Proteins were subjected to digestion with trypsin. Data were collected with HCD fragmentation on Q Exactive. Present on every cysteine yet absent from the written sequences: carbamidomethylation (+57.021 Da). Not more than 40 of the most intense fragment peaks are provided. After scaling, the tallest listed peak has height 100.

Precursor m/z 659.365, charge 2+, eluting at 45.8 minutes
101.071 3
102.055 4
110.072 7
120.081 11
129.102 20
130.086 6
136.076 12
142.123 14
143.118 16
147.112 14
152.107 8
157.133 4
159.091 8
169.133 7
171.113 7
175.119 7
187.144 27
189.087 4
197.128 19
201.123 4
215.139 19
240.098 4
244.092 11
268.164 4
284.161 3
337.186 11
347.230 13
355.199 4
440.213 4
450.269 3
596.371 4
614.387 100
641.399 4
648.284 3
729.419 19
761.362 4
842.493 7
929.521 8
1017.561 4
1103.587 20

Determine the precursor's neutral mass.
Taking the proton mass 1.00728 off the m/z and then multiplying by 2 gives 1316.715 Da.

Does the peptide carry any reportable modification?
None to report.

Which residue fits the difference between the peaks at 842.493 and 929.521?
For a gap of 87.028, the match is serine (S), with residue mass 87.032.

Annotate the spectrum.
129.102: y1-H2O, 130.086: y1-NH3, 143.118: GL-CO internal, 147.112: y1, 171.113: GL internal, 187.144: a2, 189.087: TS internal, 197.128: b2-H2O, 201.123: SI internal, 215.139: b2, 268.164: PGL internal, 284.161: b3-H2O, 347.230: y3, 355.199: PGLS internal, 596.371: y6-H2O, 614.387: y6, 729.419: y7, 842.493: y8, 929.521: y9, 1103.587: y11

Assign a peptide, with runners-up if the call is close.
- LTSSSIDPGLSIK, very high, 99%

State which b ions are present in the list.
b2.

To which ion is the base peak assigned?
m/z 614.387: y6, the last 6 residues (PGLSIK), charge 1+.

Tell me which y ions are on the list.
y1, y3, y6, y7, y8, y9 and y11.